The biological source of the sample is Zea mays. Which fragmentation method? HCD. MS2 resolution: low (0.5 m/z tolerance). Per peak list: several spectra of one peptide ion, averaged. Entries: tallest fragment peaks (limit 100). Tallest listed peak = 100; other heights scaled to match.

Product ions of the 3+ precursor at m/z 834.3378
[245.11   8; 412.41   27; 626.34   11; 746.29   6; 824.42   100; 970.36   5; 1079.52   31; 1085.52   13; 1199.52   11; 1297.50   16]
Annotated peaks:
412.41 y7(2+)
1085.52 b9
1297.50 b11
245.11 y2-17
1199.52 b11-98
First choice: DKS[+79.9663]DDEDEAPDPNAVPTDFTSR
Confidence: tentative